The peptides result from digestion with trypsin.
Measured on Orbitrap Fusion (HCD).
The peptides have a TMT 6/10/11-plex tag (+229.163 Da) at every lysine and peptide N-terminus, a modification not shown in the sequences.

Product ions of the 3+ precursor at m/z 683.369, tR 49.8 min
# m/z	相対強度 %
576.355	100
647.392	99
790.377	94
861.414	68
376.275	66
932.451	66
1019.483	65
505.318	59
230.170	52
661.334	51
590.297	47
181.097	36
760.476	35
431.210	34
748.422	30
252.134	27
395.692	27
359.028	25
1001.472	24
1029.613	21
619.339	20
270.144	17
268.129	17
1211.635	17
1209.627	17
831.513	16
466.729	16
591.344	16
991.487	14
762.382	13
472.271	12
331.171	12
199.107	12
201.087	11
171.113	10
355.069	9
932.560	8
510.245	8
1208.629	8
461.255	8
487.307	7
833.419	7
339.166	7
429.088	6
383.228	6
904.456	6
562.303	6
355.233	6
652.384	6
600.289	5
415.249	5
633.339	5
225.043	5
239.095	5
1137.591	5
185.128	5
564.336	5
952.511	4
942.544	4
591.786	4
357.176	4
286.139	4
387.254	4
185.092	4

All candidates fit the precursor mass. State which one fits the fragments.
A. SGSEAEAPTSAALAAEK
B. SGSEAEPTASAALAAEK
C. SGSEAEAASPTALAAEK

Choice C (SGSEAEAASPTALAAEK). Matched b and y ion counts: 11 for A, 10 for B and 15 for C.

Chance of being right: 0.99
Peak annotations: 171.113 internal PT-CO, 181.097 internal PT-H2O, 185.092 internal SP, 185.128 internal AL, 199.107 internal PT, 201.087 internal EA, 230.170 tag ion, 252.134 internal PTA-H2O, 268.129 internal SPT-H2O, 270.144 internal PTA, 286.139 internal SPT, 357.176 internal ASPT, 376.275 y1+, 383.228 internal PTAL, 461.255 b3+, 487.307 y2-H2O+, 505.318 y2+, 562.303 a4+, 576.355 y3+, 590.297 b4+, 633.339 a5+, 647.392 y4+, 661.334 b5+, 760.476 y5+, 762.382 a6+, 790.377 b6+, 831.513 y6+, 833.419 a7+, 861.414 b7+, 904.456 a8+, 932.451 b8+, 932.560 y7+, 1001.472 b9-H2O+, 1019.483 b9+, 1029.613 y8+
Looks chimeric with: GGAGFPSGMK, 2+, precursor 683.88. Ions: 415.249 b3+, 472.271 b4+, 564.336 y3+, 619.339 b5+, 748.422 y5+, 952.511 y7+, 991.487 b9+